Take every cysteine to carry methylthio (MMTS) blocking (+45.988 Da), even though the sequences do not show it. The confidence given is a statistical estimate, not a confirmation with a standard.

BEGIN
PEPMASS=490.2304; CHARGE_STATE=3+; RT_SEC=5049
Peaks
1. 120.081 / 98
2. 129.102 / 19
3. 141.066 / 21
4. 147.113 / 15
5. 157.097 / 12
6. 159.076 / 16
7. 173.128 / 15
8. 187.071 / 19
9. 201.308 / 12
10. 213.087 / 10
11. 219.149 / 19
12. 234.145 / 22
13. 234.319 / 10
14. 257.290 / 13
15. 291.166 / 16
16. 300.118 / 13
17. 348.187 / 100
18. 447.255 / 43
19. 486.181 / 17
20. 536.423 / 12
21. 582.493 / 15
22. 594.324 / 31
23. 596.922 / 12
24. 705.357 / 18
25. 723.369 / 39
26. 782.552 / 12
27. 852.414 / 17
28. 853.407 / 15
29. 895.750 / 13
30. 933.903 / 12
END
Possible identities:
- ADETSLEEFVGGSK (0.99)
Modified residues: none
Chemical formula: C62H97N15O26
Monoisotopic mass: 1467.6729 Da
Error: -2.4 ppm
Observed mass: 1467.669 Da
Specificity: one end was not made by the enzyme
Fragment annotation: y1 = 147.113; y2 = 234.145; y3 = 291.166; y4 = 348.187; y5 = 447.255; y6 = 594.324; y7 = 723.369; y8 = 852.414; b2 = 187.071; y1-18 = 129.102; y7-18 = 705.357; b5-18 = 486.181; a2 = 159.076; internal VG = 157.097; imm F = 120.081

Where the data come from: Derived from Marchantia polymorpha. The digesting enzyme was trypsin. The mass spectrometer used was Orbitrap Exploris 480, with HCD as the fragmentation method.